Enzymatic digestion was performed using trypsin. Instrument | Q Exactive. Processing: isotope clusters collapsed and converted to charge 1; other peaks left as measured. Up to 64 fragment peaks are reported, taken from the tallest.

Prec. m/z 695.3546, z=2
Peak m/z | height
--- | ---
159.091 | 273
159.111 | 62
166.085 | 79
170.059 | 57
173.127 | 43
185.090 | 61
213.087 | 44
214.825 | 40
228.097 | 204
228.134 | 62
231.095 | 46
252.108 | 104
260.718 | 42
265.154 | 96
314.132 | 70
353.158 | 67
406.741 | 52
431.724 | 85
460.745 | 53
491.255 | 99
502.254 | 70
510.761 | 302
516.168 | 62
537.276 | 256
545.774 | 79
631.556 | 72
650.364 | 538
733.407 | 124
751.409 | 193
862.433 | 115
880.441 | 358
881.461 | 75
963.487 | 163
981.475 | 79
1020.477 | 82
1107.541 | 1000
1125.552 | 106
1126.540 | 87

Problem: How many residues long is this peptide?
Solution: 13 residues in total.

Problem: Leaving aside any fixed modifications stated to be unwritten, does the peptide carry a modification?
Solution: No, there is none to report.

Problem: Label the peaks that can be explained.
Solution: 166.085 -> y1; 213.087 -> internal TE-H2O; 231.095 -> internal TE; 252.108 -> b2; 265.154 -> y2; 353.158 -> b3; 431.724 -> b8-H2O^2; 491.255 -> b9^2; 510.761 -> b10-H2O^2; 537.276 -> b5; 650.364 -> b6; 733.407 -> b7-H2O; 751.409 -> b7; 862.433 -> b8-H2O; 880.441 -> b8; 963.487 -> b9-H2O; 1107.541 -> b11-H2O; 1125.552 -> b11

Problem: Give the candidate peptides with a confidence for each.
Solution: NHTLALTETGSVF 99%

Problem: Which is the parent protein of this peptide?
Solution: Protein RCC2 (RCC2, Q9P258), residues 212 to 224.

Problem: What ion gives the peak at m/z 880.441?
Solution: The peak at m/z 880.441 is assigned to b8, which represents the first 8 residues (NHTLALTE), charge 1+.

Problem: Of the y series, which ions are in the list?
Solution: y1 and y2.

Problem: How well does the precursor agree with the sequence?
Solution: By calculation the m/z is 695.3541, which means an error of +0.8 ppm.